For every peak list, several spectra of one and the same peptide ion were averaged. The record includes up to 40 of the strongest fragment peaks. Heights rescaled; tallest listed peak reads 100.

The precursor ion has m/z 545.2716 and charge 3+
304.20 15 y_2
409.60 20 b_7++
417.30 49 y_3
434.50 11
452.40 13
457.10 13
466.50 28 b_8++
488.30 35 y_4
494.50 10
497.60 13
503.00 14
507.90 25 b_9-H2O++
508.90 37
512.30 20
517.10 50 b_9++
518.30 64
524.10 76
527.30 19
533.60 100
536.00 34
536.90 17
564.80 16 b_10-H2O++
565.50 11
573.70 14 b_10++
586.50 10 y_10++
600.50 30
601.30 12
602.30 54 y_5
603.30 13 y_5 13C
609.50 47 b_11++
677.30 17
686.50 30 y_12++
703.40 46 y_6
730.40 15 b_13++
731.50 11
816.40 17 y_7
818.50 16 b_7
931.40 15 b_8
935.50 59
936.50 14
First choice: M(ox)DSLHFALTNALER
Est. probability: 99%
Theoretical neutral mass: 1632.7930 Da | Explained intensity: 46% | Cleavages seen: 9 of 13 | Protein: L-type lectin-like domain-containing protein C4F6.05c (SPBC4F6.05c, O42707) | Species: Schizosaccharomyces pombe | Order not shown by the fragments: M1-D2, S3-L4, H5-A7

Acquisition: The sample material stems from Schizosaccharomyces pombe. Fragmentation type: CID. The fragment scans are low resolution (about ±0.5 m/z).